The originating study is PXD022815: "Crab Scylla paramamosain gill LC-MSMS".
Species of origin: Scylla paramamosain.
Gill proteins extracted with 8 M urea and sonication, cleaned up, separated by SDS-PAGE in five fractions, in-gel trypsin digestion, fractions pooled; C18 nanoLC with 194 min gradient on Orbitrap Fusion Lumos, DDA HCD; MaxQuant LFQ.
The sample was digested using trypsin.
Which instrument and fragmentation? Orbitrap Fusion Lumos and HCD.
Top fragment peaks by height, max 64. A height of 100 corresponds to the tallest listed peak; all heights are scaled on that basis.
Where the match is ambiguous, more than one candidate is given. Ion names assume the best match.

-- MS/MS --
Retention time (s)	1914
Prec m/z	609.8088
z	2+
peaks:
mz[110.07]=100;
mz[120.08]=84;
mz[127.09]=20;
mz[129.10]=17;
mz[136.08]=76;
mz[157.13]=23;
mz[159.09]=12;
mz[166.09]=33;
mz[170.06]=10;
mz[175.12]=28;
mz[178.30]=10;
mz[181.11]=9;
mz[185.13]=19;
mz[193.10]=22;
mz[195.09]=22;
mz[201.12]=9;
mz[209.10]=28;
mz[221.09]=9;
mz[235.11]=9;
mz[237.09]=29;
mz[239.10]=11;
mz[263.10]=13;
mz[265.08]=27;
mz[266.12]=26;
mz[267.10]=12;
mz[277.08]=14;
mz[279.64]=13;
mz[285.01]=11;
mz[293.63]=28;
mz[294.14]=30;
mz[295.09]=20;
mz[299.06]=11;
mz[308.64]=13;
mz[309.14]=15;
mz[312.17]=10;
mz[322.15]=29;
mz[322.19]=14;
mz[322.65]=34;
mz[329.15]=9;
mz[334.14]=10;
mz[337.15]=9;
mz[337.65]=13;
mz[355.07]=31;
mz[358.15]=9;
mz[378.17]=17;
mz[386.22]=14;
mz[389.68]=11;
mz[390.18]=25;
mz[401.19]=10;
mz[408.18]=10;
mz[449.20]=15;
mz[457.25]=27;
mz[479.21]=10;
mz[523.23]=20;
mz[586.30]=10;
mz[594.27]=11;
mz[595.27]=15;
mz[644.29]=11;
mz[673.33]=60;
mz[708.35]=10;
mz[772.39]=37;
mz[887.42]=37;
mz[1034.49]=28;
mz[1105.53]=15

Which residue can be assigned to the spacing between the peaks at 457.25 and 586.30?
The residue mass of glutamate (E) is 129.04, which matches the gap of 129.05.

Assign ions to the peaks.
F immonium	120.08
y7	673.33
y9	887.42
y8	772.39
y10	1034.49
y1	175.12
y5	457.25
a2	157.13
b2	185.13
int(FDVS)	449.20
y11	1105.53
y4	386.22
int(AFD)	334.14
y3-NH3	312.17
y6	586.30

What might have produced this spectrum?
LAFDVSEAGPGR (confidence 0.99)

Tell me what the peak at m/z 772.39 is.
The peak at m/z 772.39 comes from y8, that is, the last 8 residues (VSEAGPGR), charge 1+.

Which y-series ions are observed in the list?
y1, y4, y5, y6, y7, y8, y9, y10 and y11.

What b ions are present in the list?
b2.